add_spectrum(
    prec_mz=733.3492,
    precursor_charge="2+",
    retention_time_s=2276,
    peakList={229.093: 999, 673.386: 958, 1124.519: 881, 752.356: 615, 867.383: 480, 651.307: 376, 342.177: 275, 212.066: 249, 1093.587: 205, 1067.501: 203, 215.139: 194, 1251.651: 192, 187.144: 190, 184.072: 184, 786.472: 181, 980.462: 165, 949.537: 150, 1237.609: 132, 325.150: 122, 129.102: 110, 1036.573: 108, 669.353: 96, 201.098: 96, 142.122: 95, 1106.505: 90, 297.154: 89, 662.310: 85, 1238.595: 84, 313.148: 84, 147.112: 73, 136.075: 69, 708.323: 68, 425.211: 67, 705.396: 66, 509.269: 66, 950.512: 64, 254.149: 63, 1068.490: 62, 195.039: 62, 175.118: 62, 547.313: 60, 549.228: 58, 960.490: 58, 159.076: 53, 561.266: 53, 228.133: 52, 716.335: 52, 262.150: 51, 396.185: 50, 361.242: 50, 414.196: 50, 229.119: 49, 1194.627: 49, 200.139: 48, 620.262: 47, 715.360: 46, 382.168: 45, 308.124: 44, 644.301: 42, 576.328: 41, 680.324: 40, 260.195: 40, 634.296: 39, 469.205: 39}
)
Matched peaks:
  175.118 y1 +R
  262.150 y2 +S
  425.211 y3 +Y
  651.307 y5 +PE
  752.356 y6 +T
  867.383 y7 +D
  980.462 y8 +I
  1067.501 y9 +S
  1124.519 y10 +G
  1237.609 y11 +I
  229.093 b2 +NN
  342.177 b3 +I
  1106.505 y10-18
  212.066 b2-17
  325.150 b3-17
  382.168 b4-17
  469.205 b5-17
  201.098 a2
  200.139 int(NI-28)
  228.133 int(NI)
  229.119 int(ID)
  136.075 imm(Y)
Proposed sequence: NNIGSIDTPEYSR
Conf.: 0.99
Elemental formula: C61H96N18O24
Error: -0.4 ppm
Backbone bonds with an ion: 10 of 12
Observed mass: 1464.684 Da
Order not fixed by the main ion series: P9-E10

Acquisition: Source species: Maribacter sp. MAR_2009_72. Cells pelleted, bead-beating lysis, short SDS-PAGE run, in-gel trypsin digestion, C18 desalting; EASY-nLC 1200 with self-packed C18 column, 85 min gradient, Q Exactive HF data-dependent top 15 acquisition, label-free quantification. The sample: strain: MAR_2009_72 (DSM 29384); material: cells; medium: HaHa_100V with 0.3 g/L casamino acids; treatment: galactose; dose: 2 g/L; time: harvest at OD600 0.25. Protein cleavage by trypsin. Instrument and fragmentation method: Q Exactive HF, HCD.